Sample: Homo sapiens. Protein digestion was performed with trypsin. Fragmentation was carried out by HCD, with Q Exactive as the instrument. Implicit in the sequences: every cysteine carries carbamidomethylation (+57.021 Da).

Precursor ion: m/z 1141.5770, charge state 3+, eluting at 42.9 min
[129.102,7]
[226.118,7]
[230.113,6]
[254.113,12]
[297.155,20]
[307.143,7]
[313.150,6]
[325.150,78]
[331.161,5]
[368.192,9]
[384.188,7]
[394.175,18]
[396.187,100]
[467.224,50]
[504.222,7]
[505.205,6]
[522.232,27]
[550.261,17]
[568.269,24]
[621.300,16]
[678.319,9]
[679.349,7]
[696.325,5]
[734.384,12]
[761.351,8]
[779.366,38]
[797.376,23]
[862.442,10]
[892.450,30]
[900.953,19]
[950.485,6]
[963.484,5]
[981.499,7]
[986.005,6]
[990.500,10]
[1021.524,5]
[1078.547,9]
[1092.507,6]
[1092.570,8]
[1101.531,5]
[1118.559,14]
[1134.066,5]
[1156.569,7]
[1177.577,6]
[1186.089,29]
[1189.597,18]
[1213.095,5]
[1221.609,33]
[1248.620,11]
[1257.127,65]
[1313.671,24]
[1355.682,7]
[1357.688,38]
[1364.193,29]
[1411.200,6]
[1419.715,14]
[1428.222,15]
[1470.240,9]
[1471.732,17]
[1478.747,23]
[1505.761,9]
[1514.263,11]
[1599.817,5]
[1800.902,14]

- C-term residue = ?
  Lysine, i.e. K.

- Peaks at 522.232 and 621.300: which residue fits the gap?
  The gap is 99.068, which matches valine (V), residue mass 99.068.

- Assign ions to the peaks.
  {"y1-H2O": 129.102, "a3": 226.118, "internal-TQ": 230.113, "b3": 254.113, "a4": 297.155, "y2": 307.143, "internal-TQT-H2O": 313.150, "b4": 325.150, "internal-TQT": 331.161, "a5": 368.192, "y3": 394.175, "b5": 396.187, "b6": 467.224, "y4-H2O": 504.222, "y4-NH3": 505.205, "y4": 522.232, "b7-H2O": 550.261, "b7": 568.269, "y5": 621.300, "b8-H2O": 678.319, "y12²⁺": 679.349, "b8": 696.325, "y6": 734.384, "b9-H2O": 779.366, "b9": 797.376, "y7": 862.442, "b10-H2O": 892.450, "y16²⁺": 900.953, "y17²⁺": 950.485, "b11-H2O": 963.484, "b11": 981.499, "y18²⁺": 986.005, "y8": 990.500, "y19²⁺": 1021.524, "y20²⁺": 1078.547, "y9-NH3": 1101.531, "y9": 1118.559, "y21-NH3²⁺": 1134.066, "y22-NH3²⁺": 1177.577, "y22²⁺": 1186.089, "y10": 1189.597, "y23-NH3²⁺": 1213.095, "y23²⁺": 1221.609, "y24-NH3²⁺": 1248.620, "y24²⁺": 1257.127, "y25²⁺": 1313.671, "y26-NH3²⁺": 1355.682, "y12": 1357.688, "y26²⁺": 1364.193, "y27-NH3²⁺": 1419.715, "y27²⁺": 1428.222, "y28-NH3²⁺": 1470.240, "y13": 1471.732, "y28²⁺": 1478.747, "y29²⁺": 1514.263, "y14": 1599.817, "y16": 1800.902}

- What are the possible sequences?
  [Gln->pyro-Glu]-QAAAAATQTIAASQNAAVSNKNPAAQQQLVQSCK
Certainty: 0.99

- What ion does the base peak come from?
  That's b5 at m/z 396.187, in other words the first 5 residues (QAAAA), charge 1+.

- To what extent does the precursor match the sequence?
  Computed m/z 1141.5742, giving +2.4 ppm error.

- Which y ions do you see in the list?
  y2, y3, y4, y5, y6, y7, y8, y9, y10, y12, y13, y14, y16, y17, y18, y19, y20, y22, y23, y24, y25, y26, y27, y28 and y29.